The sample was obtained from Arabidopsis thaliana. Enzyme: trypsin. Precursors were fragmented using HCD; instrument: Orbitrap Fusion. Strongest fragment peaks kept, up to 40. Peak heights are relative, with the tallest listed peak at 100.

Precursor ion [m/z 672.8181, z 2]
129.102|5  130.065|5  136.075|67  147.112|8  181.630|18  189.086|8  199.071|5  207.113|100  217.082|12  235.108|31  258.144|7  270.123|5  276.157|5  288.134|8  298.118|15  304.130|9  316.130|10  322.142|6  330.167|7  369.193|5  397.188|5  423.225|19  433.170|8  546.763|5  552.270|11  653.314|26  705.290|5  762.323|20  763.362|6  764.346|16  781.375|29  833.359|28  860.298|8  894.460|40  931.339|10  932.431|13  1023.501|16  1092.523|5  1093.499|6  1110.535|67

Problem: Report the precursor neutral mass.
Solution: 1343.622 Da; that is (m/z − 1.00728) times 2.

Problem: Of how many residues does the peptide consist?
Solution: Peptide length = 11 residues.

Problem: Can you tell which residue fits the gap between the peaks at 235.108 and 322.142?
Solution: The peaks are 87.034 apart, matching serine (S) with residue mass 87.032.

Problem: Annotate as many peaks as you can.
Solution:
147.11  y1 +K
276.16  y2 +E
423.23  y3 +F
552.27  y4 +E
653.31  y5 +T
781.38  y6 +Q
894.46  y7 +L
1023.50  y8 +E
1110.54  y9 +S
235.11  b2 +AY
322.14  b3 +S
129.10  y1-H2O
258.14  y2-H2O
763.36  y6-H2O
764.35  y6-NH3
1092.52  y9-H2O
1093.50  y9-NH3
546.76  y9-H2O^2
304.13  b3-H2O
433.17  b4-H2O
207.11  a2
189.09  internal SE-CO
199.07  internal SE-H2O
217.08  internal SE
330.17  internal SEL
136.08  imm Y

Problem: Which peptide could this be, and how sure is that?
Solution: AYSELQTEFEK - 99%

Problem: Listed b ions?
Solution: b2 and b3.

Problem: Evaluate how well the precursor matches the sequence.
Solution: m/z calculated: 672.8195. Resulting error: -2.1 ppm.

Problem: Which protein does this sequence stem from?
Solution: Protein Ycf2 (ycf2-A, P56786), residues 1375 to 1385 (shared; other genes: 1).